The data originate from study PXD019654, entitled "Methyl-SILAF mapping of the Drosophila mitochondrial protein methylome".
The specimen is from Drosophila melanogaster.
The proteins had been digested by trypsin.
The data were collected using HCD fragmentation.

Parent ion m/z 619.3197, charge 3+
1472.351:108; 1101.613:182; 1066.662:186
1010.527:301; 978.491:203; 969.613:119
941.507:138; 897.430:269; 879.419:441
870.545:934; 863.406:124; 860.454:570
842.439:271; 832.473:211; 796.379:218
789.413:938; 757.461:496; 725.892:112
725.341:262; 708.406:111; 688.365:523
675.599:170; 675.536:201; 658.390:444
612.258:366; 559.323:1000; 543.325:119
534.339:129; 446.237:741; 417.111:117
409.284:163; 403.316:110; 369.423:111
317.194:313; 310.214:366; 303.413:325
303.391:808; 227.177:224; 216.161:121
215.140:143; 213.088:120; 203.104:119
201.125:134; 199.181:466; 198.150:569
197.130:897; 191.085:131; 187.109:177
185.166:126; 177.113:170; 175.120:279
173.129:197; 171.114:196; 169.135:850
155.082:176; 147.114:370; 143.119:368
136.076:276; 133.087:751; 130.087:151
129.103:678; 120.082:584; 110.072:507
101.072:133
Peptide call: SMQHQIATVATEIEAAR (0.99)
Mods: none
Formula: C77H130N24O27S
Monoisotopic mass: 1854.9258 Da
Mass error: +6.2 ppm
Backbone bonds with an ion: 11 of 16
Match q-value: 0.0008
Precursor neutral mass: 1854.937 Da
Peptide ends: one end was not made by the enzyme
Peaks accounted for:
1472.351:108 "?"; 1101.613:182 "?"; 1066.662:186 "?"
1010.527:301 "?"; 978.491:203 "b9-H2O"; 969.613:119 "?"
941.507:138 "y9-H2O"; 897.430:269 "b8"; 879.419:441 "b8-H2O"
870.545:934 "?"; 863.406:124 "?"; 860.454:570 "y8"
842.439:271 "y8-H2O"; 832.473:211 "?"; 796.379:218 "b7"
789.413:938 "y7"; 757.461:496 "?"; 725.892:112 "?"
725.341:262 "b6"; 708.406:111 "?"; 688.365:523 "y6"
675.599:170 "?"; 675.536:201 "?"; 658.390:444 "?"
612.258:366 "b5"; 559.323:1000 "y5"; 543.325:119 "?"
534.339:129 "?"; 446.237:741 "y4"; 417.111:117 "?"
409.284:163 "?"; 403.316:110 "?"; 369.423:111 "?"
317.194:313 "y3"; 310.214:366 "?"; 303.413:325 "?"
303.391:808 "?"; 227.177:224 "?"; 216.161:121 "?"
215.140:143 "?"; 213.088:120 "?"; 203.104:119 "?"
201.125:134 "?"; 199.181:466 "?"; 198.150:569 "?"
197.130:897 "?"; 191.085:131 "a2"; 187.109:177 "?"
185.166:126 "?"; 177.113:170 "?"; 175.120:279 "y1"
173.129:197 "?"; 171.114:196 "?"; 169.135:850 "?"
155.082:176 "?"; 147.114:370 "?"; 143.119:368 "?"
136.076:276 "?"; 133.087:751 "?"; 130.087:151 "?"
129.103:678 "?"; 120.082:584 "?"; 110.072:507 "imm. H"
101.072:133 "imm. Q"